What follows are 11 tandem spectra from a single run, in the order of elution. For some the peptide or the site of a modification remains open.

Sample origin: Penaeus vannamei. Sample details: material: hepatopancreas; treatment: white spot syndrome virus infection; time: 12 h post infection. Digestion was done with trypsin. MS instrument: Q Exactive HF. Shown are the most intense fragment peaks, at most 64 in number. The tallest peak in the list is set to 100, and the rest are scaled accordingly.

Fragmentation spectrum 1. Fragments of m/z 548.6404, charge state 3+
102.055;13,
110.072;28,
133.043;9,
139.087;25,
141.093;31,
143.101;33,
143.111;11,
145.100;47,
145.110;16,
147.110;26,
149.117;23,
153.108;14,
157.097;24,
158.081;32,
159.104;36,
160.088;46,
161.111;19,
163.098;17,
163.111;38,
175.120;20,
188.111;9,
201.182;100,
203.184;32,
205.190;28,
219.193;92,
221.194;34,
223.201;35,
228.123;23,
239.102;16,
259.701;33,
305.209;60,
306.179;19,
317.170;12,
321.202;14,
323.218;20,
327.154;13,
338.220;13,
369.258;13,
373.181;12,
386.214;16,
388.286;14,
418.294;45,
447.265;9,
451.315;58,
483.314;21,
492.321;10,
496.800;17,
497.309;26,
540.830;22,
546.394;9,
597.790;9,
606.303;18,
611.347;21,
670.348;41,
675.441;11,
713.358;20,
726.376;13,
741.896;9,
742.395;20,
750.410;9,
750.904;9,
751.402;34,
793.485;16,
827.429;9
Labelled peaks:
- y1 +K[iTRAQ8plex], 451.32
- y2 +C[Carbamidomethyl], 611.35
- y2²⁺, 306.18
- y3 +D, 726.38
- y4 +T, 827.43
- b2 +K[iTRAQ8plex]L, 546.39
- b3 +E, 675.44
- b3²⁺, 338.22
- E immonium, 102.06
- C(cam) immonium, 133.04
Top hit: K[iTRAQ8plex]LEAATDC[Carbamidomethyl]K[iTRAQ8plex], about even, 55%; alternatively [iTRAQ8plex]-KLEAATDC[Carbamidomethyl]K[iTRAQ8plex], less likely, 5%
These differ only in where the modification sits.

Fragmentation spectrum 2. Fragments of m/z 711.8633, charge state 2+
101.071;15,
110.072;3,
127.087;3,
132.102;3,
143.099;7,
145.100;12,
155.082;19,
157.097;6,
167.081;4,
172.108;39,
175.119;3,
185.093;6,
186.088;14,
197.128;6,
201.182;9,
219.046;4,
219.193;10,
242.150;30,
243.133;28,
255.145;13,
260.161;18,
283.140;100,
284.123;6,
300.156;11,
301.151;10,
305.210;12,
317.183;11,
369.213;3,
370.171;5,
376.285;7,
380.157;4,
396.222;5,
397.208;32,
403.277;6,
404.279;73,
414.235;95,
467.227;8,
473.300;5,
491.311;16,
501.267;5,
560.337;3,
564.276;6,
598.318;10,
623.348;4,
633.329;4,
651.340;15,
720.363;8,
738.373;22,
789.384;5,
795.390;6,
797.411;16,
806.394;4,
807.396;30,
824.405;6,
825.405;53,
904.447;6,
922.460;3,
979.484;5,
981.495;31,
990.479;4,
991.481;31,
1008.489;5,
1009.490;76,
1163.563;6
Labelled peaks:
- y1 +L, 132.10
- y2 +Q, 260.16
- y3 +G, 317.18
- y4 +P, 414.24
- y5 +S, 501.27
- y6 +P, 598.32
- b1 +[iTRAQ8plex]-V, 404.28
- b2 +S, 491.31
- b3 +C[Carbamidomethyl], 651.34
- b4 +S, 738.37
- b5 +S, 825.41
- b6 +P, 922.46
- b7 +S, 1009.49
- b9 +PG, 1163.56
- y2-H2O, 242.15
- y2-NH3, 243.13
- y3-NH3, 300.16
- y4-H2O, 396.22
- y4-NH3, 397.21
- b2-H2O, 473.30
- b3-H2O, 633.33
- b4-H2O, 720.36
- b5-H2O, 807.40
- b6-H2O, 904.45
- b7-H2O, 991.48
- a1, 376.29
- a3, 623.35
- a5, 797.41
- a7, 981.50
- internal PG-CO, 127.09
- internal PG, 155.08
- internal SP-CO, 157.10
- internal SP-H2O, 167.08
- internal SP, 185.09
- internal GQ, 186.09
- internal PGQ, 283.14
- internal SPGQ, 370.17
- internal PSPGQ, 467.23
- Q immonium, 101.07
- tag ion, 305.21
Top hit: [iTRAQ8plex]-VSC[Carbamidomethyl]SSPSPGQL, almost certain, 99%
Molecular formula: C52[13C]7H99N16[15N]O21S
Mass error: -0.5 ppm
Explained intensity: 83%
Cleavages seen: 10 of 10
Residues the ladder does not order: none

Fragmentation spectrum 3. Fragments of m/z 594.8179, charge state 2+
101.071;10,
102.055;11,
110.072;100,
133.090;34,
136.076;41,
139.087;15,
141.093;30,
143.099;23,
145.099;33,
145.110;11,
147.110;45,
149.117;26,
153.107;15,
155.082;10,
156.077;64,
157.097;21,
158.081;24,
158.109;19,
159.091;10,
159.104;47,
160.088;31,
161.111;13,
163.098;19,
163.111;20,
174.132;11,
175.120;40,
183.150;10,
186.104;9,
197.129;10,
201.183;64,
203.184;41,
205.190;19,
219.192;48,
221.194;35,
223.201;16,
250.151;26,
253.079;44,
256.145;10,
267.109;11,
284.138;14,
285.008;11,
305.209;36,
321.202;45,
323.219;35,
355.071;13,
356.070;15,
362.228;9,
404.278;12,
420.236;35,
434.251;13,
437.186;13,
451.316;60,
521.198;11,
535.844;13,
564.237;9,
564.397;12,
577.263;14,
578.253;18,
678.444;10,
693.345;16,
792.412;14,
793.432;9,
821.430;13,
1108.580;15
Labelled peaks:
- y1 +H, 156.08
- y2 +Q, 284.14
- b1 +[iTRAQ8plex]-E, 434.25
- b4 +AMG, 693.35
- b5 +V, 792.41
- y2-NH3, 267.11
- Q immonium, 101.07
- E immonium, 102.06
- H immonium, 110.07
- tag ion, 305.21
Top hit: [iTRAQ8plex]-EAMGVLQH, more likely than not, 70%

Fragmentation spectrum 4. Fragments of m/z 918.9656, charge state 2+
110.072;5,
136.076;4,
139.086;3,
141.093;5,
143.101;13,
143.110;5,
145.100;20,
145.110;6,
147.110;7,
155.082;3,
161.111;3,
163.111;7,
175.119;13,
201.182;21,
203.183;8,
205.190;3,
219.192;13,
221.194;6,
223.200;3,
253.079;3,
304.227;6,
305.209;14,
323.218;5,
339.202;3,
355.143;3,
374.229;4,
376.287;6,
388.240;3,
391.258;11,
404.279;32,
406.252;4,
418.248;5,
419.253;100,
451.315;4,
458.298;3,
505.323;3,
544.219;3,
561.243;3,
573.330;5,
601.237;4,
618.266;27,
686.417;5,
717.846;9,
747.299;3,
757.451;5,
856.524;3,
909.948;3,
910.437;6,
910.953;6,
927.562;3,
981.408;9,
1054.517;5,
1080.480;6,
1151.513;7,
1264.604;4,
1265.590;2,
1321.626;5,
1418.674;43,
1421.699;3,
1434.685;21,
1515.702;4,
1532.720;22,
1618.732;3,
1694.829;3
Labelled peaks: nothing assigned
Top hit: unidentified

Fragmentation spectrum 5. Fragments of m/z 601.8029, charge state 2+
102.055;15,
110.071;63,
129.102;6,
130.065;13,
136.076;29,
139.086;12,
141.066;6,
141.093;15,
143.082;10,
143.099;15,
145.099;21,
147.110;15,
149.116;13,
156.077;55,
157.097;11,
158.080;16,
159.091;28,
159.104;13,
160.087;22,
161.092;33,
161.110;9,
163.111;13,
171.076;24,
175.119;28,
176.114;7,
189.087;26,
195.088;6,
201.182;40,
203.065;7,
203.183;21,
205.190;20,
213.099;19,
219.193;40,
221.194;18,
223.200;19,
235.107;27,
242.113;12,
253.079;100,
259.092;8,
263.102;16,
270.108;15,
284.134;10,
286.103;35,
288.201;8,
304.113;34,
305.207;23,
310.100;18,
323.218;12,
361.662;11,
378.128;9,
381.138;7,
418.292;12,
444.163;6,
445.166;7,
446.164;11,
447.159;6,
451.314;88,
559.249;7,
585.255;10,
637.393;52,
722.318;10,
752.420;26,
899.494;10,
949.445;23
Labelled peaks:
- y1 +K[iTRAQ8plex], 451.31
- y2 +W, 637.39
- y3 +D, 752.42
- y4 +F, 899.49
- b2 +TS, 189.09
- b3 +D, 304.11
- b2-H2O, 171.08
- b3-H2O, 286.10
- a2, 161.09
- internal DFD, 378.13
- W immonium, 159.09
Top hit: TSDFDWK[iTRAQ8plex], almost certain, 98%
Molecular formula: C48[13C]7H79N12[15N]O17
Mass error: -0.8 ppm
Explained intensity: 28%
Cleavages seen: 5 of 6
Residues the ladder does not order: T1-S2

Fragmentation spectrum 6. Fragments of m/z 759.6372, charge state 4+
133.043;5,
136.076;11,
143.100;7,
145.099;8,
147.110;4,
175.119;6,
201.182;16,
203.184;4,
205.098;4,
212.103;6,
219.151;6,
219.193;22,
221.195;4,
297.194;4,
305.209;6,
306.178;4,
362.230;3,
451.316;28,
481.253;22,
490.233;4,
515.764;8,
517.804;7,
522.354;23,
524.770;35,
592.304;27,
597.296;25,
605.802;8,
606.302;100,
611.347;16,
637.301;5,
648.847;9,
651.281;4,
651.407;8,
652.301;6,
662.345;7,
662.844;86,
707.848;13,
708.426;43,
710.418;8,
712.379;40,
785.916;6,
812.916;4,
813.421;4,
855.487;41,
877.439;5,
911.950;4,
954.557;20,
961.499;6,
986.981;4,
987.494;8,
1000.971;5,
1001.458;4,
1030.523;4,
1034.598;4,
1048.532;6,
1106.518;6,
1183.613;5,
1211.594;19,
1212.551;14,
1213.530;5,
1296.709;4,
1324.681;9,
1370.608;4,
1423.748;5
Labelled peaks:
- y1 +K[iTRAQ8plex], 451.32
- y2 +C[Carbamidomethyl], 611.35
- y2²⁺, 306.18
- y3 +V, 710.42
- y7, 1034.60
- y7²⁺, 517.80
- b1 +[iTRAQ8plex]-G, 362.23
- b10²⁺, 707.85
- b12²⁺ +PL, 812.92
- b13²⁺ +E, 877.44
- b15²⁺ +SC[Carbamidomethyl], 1000.97
- b18²⁺ +PGG, 1106.52
- b14-H2O²⁺, 911.95
- C(cam) immonium, 133.04
- b12²⁺ iso1, 813.42
Top hit: [iTRAQ8plex]-GVC[Carbamidomethyl]C[Carbamidomethyl]RPPGPEPLESC[Carbamidomethyl]PGGLVC[Carbamidomethyl]K[iTRAQ8plex] as its M+1 isotope, highly likely, 90%
Molecular formula: C114[13C]14H212N36[15N]2O38S4
Explained intensity: 14%
Cleavages seen: 9 of 21
Residues the ladder does not order: V2-E10, P11-L12, S14-C15, P16-G18

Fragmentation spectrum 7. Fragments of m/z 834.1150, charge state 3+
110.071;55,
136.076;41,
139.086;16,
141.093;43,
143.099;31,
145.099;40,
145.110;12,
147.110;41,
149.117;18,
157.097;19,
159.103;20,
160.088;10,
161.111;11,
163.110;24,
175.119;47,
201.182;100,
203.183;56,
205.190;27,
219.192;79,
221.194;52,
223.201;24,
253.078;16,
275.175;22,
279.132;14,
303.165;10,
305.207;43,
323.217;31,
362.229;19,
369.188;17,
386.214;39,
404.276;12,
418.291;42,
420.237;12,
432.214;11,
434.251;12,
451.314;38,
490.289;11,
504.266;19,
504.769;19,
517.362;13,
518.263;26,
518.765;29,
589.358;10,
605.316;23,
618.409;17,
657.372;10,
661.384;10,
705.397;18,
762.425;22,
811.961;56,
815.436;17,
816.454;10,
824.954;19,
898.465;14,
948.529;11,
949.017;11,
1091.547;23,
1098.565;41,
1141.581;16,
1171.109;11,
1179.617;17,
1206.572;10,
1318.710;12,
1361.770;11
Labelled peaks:
- y1 +R, 175.12
- y3 +PN, 386.21
- y6 +TGI, 657.37
- y8 +SA, 815.44
- y10 +FE, 1091.55
- y11 +D, 1206.57
- b1 +[iTRAQ8plex]-G, 362.23
- b3 +GA, 490.29
- b4 +D, 605.32
- b9²⁺, 705.40
- y3-NH3, 369.19
Top hit: [iTRAQ8plex]-GGADSGLK[iTRAQ8plex]DFESATGIPNR, highly likely, 90%
Molecular formula: C93[13C]14H174N30[15N]2O36
Mass error: +2.1 ppm
Explained intensity: 15%
Cleavages seen: 9 of 18
Residues the ladder does not order: G2-A3, S5-K8, F10-E11, S12-A13, T14-I16, P17-N18

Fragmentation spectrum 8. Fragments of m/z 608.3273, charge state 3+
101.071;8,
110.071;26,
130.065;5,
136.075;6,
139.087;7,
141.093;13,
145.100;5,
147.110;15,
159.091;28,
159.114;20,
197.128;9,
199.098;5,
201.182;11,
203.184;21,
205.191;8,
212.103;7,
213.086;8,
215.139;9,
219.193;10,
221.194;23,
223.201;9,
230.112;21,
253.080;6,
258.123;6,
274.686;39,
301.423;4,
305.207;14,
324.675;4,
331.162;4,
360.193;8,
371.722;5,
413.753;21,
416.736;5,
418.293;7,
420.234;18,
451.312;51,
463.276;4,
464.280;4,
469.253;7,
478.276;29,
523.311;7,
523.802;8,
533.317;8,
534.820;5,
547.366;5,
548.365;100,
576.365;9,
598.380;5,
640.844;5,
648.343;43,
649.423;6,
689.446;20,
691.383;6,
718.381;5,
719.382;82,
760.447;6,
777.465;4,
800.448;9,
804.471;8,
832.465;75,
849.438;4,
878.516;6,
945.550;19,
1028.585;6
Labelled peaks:
- y1 +K[iTRAQ8plex], 451.31
- y2 +F, 598.38
- y4 +SD, 800.45
- y5²⁺ +H, 469.25
- y8²⁺ +IET, 640.84
- a2, 159.11
- H immonium, 110.07
- W immonium, 159.09
Top hit: SVWAVIETHSDFK[iTRAQ8plex], about even, 60%

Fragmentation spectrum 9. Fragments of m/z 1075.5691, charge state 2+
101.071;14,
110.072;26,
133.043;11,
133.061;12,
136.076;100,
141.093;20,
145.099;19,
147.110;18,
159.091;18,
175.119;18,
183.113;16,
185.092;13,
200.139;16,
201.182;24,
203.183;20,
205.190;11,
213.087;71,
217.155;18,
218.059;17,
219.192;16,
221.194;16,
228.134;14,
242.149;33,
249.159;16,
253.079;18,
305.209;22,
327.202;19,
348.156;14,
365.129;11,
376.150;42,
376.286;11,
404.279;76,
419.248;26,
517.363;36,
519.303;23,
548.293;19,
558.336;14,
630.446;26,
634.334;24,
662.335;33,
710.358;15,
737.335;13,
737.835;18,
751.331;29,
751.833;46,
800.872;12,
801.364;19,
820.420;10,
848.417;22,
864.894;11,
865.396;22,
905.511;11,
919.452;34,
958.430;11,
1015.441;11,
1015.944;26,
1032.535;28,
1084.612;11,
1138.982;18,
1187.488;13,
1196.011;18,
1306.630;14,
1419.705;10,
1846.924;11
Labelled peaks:
- y1 +R, 175.12
- y5, 558.34
- y10, 1084.61
- b1 +[iTRAQ8plex]-V, 404.28
- b2 +N[Deamidated], 519.30
- b3 +D, 634.33
- a1, 376.29
- Q immonium, 101.07
Top hit: [iTRAQ8plex]-VN[Deamidated]DEFGVGVQIEGNVLR, more likely than not, 65%

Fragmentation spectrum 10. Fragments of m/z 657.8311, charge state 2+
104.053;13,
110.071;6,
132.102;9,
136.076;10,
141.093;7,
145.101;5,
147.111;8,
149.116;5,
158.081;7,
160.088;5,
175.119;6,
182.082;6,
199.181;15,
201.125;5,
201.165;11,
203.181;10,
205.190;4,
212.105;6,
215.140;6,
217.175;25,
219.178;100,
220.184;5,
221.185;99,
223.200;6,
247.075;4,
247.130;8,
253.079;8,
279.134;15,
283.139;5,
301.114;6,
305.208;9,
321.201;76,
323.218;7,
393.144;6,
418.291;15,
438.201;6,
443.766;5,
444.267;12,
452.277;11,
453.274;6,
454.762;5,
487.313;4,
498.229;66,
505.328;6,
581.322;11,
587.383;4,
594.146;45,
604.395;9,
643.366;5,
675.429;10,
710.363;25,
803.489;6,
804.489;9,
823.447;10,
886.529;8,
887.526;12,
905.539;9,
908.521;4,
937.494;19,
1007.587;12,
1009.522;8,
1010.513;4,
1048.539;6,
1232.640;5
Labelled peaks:
- y1 +L, 132.10
- y2 +D, 247.13
- b1 +[iTRAQ8plex]-F, 452.28
- b2 +E, 581.32
- b3 +E, 710.36
- b4 +L, 823.45
- b5 +N, 937.49
- M immonium, 104.05
Top hit: [iTRAQ8plex]-FEELNMDL, highly likely, 85%
Molecular formula: C51[13C]7H91N12[15N]O19S
Mass error: -0.3 ppm
Explained intensity: 12%
Cleavages seen: 7 of 7
Residues the ladder does not order: none

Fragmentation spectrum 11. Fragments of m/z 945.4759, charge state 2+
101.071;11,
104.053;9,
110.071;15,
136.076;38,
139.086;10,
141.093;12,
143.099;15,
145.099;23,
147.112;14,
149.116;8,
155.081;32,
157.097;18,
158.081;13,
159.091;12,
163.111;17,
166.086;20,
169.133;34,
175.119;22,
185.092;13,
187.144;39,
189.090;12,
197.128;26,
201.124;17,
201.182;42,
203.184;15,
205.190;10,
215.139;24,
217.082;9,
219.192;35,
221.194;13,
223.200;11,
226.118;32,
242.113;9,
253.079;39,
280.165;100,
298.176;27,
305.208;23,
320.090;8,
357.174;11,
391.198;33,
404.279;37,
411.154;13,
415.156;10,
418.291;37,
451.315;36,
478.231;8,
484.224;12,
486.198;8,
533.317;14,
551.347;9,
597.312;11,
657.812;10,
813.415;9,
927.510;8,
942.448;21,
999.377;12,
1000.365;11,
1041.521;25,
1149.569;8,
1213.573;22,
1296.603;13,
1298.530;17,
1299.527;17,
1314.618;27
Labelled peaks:
- y1 +F, 166.09
- b1 +[iTRAQ8plex]-V, 404.28
- b2 +F, 551.35
- b4 +M[Oxidation]D, 813.42
- b5 +E, 942.45
- b6 +V, 1041.52
- b8 +GD, 1213.57
- b9 +T, 1314.62
- b8-CH4SO, 1149.57
- b9-H2O, 1296.60
- M immonium, 104.05
Top hit: [iTRAQ8plex]-VFM[Oxidation]DEVGDTPVTIF, almost certain, 99%
Molecular formula: C79[13C]7H132N17[15N]O27S
Mass error: -3.3 ppm
Explained intensity: 16%
Cleavages seen: 8 of 13
Residues the ladder does not order: M3-D4, G7-D8, P10-I13